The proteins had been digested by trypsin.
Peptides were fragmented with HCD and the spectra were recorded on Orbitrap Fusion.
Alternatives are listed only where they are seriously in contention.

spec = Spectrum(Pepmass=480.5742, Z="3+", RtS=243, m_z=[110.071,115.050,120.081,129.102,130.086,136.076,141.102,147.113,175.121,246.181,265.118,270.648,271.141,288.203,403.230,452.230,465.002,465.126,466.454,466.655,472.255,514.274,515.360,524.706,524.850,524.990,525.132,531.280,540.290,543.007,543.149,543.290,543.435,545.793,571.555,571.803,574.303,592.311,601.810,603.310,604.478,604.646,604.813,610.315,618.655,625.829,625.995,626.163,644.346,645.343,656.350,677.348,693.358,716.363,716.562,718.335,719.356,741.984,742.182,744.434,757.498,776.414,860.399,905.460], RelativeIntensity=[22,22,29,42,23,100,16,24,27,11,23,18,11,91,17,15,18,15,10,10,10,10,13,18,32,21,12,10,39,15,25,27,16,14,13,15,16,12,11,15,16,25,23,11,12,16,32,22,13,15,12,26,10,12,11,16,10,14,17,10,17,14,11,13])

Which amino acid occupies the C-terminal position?
Arginine (R)

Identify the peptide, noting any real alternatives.
YEK[GG]EVHHDIR
How sure: 0.99

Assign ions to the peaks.
175.121	y(1)
288.203	y(2)
403.230	y(3)
540.290	y(4)
270.648	y(4)++
677.348	y(5)
776.414	y(6)
905.460	y(7)
574.303	y(8)++
265.118	a(2)
110.071	imm. H
136.076	imm. Y

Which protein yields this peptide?
Coxsackievirus and adenovirus receptor homolog (Cxadr, P97792), residues 269 to 278.